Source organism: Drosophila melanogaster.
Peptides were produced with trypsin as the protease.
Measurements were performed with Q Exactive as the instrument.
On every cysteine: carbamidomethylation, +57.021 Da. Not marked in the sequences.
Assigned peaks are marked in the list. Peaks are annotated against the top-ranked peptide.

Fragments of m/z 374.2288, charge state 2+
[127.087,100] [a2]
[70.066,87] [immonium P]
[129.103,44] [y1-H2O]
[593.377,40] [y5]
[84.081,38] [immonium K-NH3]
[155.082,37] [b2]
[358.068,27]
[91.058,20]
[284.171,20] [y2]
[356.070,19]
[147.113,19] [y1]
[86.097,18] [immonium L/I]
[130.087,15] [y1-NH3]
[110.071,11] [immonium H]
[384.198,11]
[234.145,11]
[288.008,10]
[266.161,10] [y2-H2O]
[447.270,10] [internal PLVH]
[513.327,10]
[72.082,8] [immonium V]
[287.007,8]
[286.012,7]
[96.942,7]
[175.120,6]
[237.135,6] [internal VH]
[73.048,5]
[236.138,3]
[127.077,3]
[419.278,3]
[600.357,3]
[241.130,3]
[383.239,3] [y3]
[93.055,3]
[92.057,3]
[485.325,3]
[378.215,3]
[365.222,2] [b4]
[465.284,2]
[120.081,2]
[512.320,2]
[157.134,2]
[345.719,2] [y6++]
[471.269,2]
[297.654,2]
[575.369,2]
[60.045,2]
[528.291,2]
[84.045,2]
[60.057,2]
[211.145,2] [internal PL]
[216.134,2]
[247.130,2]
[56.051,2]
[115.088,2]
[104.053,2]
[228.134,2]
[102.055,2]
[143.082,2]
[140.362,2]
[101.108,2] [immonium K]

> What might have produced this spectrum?
GPPLVHK, strong, 95%